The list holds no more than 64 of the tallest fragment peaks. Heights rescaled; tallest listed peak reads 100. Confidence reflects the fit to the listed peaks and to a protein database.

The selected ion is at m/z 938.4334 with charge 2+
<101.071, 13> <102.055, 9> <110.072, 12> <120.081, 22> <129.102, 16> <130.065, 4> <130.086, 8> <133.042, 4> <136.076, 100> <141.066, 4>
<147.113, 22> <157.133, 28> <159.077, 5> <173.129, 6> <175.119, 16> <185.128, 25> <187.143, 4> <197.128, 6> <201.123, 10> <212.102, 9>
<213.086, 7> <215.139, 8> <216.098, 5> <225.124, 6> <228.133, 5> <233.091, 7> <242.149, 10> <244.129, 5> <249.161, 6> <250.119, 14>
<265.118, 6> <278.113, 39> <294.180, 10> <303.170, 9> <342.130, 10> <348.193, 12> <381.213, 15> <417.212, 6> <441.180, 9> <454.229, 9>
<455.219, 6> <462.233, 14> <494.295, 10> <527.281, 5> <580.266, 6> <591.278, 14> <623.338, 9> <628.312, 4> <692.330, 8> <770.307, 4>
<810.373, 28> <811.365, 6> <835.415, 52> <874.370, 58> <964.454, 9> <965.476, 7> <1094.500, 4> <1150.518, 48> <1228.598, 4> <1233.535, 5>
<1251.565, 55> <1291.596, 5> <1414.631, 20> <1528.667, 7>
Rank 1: ALYNYTGEEPDELSFK (99%)
Modified residues: none | Mass error: -2.8 ppm | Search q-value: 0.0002 | From protein: Uncharacterized protein isoform X1 (zgc:91999, A0AC58IQ59) | Location: 336-351 | Residues the ladder does not order: A1-L2, G7-E8, P10-D11
Peak labels: 147.113 y_1, 294.180 y_2, 381.213 y_3, 494.295 y_4, 623.338 y_5, 835.415 y_7, 964.454 y_8, 1150.518 y_10, 1251.565 y_11, 1414.631 y_12, 1528.667 y_13, 185.128 b_2, 348.193 b_3, 462.233 b_4, 129.102 y_1-H2O, 130.086 y_1-NH3, 157.133 a_2, 141.066 int TG-H2O, 159.077 int TG, 173.129 int LS-CO, 201.123 int LS, 213.086 int PD, 250.119 int YN-CO, 265.118 int YT, 278.113 int YN, 342.130 int EPD, 102.055 immonium E, 120.081 immonium F, 136.076 immonium Y

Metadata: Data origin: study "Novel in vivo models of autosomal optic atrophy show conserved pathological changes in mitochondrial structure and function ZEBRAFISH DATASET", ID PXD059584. Taxon: Danio rerio. Sample details: material: larval heads. Proteolysis was carried out with trypsin. Data acquired on Q Exactive. Fragment m/z values are singly charged equivalents where a charge could be assigned, and as recorded otherwise.